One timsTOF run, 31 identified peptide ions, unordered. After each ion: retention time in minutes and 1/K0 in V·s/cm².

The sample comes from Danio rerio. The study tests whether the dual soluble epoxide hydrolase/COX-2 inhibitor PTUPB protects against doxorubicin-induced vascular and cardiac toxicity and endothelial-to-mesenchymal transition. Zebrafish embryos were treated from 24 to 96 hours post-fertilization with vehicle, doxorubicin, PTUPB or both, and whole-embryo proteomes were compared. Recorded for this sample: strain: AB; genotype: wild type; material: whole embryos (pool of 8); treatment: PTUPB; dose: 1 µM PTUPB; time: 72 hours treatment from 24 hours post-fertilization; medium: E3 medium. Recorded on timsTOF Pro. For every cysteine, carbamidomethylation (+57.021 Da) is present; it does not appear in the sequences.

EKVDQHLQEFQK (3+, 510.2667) RT 24.4 min; 1/K0 = 0.813
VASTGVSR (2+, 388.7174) RT 15.7 min; 1/K0 = 0.706
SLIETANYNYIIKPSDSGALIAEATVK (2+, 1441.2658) RT 67.8 min; 1/K0 = 1.448
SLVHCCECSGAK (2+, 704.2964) RT 19.5 min; 1/K0 = 0.944
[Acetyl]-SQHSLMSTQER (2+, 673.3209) RT 24.4 min; 1/K0 = 0.935
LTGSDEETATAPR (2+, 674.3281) RT 21.3 min; 1/K0 = 0.913
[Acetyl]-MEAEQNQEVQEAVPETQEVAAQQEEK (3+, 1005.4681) RT 39.6 min; 1/K0 = 1.023
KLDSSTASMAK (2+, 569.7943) RT 19.8 min; 1/K0 = 0.861
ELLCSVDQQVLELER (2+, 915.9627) RT 66.4 min; 1/K0 = 1.096
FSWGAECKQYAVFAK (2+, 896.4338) RT 68.0 min; 1/K0 = 1.180
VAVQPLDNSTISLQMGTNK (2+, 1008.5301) RT 57.5 min; 1/K0 = 1.149
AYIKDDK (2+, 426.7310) RT 16.0 min; 1/K0 = 0.751
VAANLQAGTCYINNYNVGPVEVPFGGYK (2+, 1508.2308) RT 64.9 min; 1/K0 = 1.321
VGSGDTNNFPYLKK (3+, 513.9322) RT 63.2 min; 1/K0 = 0.753
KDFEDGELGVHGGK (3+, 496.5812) RT 24.9 min; 1/K0 = 0.776
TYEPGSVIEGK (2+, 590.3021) RT 29.0 min; 1/K0 = 0.861
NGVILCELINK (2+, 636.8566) RT 67.0 min; 1/K0 = 0.888
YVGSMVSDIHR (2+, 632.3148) RT 62.8 min; 1/K0 = 0.926
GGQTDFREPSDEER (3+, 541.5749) RT 22.4 min; 1/K0 = 0.763
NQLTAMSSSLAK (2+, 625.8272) RT 54.2 min; 1/K0 = 0.912
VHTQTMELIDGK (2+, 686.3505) RT 30.1 min; 1/K0 = 0.957
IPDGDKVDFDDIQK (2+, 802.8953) RT 61.0 min; 1/K0 = 1.012
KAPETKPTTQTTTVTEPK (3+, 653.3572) RT 21.0 min; 1/K0 = 0.810
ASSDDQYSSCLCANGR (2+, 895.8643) RT 25.5 min; 1/K0 = 1.031
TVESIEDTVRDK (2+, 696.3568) RT 58.2 min; 1/K0 = 0.954
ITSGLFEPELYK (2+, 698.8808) RT 67.0 min; 1/K0 = 0.965
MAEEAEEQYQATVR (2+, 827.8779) RT 40.8 min; 1/K0 = 1.008
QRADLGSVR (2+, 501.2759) RT 20.3 min; 1/K0 = 0.806
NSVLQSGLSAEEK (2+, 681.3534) RT 50.1 min; 1/K0 = 0.916
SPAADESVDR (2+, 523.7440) RT 18.4 min; 1/K0 = 0.802
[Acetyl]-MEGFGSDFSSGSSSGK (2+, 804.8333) RT 43.7 min; 1/K0 = 1.063